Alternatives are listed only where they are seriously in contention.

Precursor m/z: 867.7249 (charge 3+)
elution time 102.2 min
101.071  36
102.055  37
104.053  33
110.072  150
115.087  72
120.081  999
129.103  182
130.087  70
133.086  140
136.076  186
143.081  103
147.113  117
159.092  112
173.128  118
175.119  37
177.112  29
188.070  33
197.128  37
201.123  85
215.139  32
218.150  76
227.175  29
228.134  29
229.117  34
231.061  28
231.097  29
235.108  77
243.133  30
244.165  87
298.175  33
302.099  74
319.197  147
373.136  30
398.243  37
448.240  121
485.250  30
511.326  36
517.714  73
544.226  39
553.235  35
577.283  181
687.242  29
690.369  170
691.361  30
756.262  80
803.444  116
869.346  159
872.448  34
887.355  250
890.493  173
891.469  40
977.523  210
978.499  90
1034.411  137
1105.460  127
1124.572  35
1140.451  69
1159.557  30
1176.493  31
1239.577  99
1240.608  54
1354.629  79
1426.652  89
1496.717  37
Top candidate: Q[Deamidated]SHDMSSLFAAADDFSSLLEETAK (prob. 98%)
Backbone bonds with an ion: 16 of 23; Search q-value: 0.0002; From protein: Nucleolar complex protein 1 (Noc1, Q9VTE6); Protein positions: 1092-1115; Species: Drosophila melanogaster; Measured neutral mass: 2600.153 Da; Residues whose order the peaks leave open: Q1-S6, S7-L8
Assignments:
101.071  36 "?"
102.055  37 "a1"
104.053  33 "M immonium"
110.072  150 "H immonium"
115.087  72 "AA-CO internal"
120.081  999 "F immonium"
129.103  182 "y1-H2O"
130.087  70 "y1-NH3"
133.086  140 "?"
136.076  186 "?"
143.081  103 "AA internal"
147.113  117 "y1"
159.092  112 "?"
173.128  118 "?"
175.119  37 "?"
177.112  29 "?"
188.070  33 "?"
197.128  37 "?"
201.123  85 "y2-NH3"
215.139  32 "LE-CO internal"
218.150  76 "y2"
227.175  29 "LL internal"
228.134  29 "?"
229.117  34 "?"
231.061  28 "DD internal"
231.097  29 "ET internal"
235.108  77 "FS internal"
243.133  30 "LE internal"
244.165  87 "?"
298.175  33 "?"
302.099  74 "ADD internal"
319.197  147 "y3"
373.136  30 "AADD internal"
398.243  37 "?"
448.240  121 "y4"
485.250  30 "?"
511.326  36 "?"
517.714  73 "b9(2+)"
544.226  39 "b10-H2O(2+)"
553.235  35 "b10(2+)"
577.283  181 "y5"
687.242  29 "b6"
690.369  170 "y6"
691.361  30 "?"
756.262  80 "b7-H2O"
803.444  116 "y7"
869.346  159 "b8-H2O"
872.448  34 "?"
887.355  250 "b8"
890.493  173 "y8"
891.469  40 "?"
977.523  210 "y9"
978.499  90 "?"
1034.411  137 "b9"
1105.460  127 "b10"
1124.572  35 "y10"
1140.451  69 "?"
1159.557  30 "?"
1176.493  31 "b11"
1239.577  99 "?"
1240.608  54 "?"
1354.629  79 "y12"
1426.652  89 "?"
1496.717  37 "y14"

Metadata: The origin of the sample is Drosophila melanogaster. The proteins were cleaved with trypsin. Acquired on Q Exactive with HCD.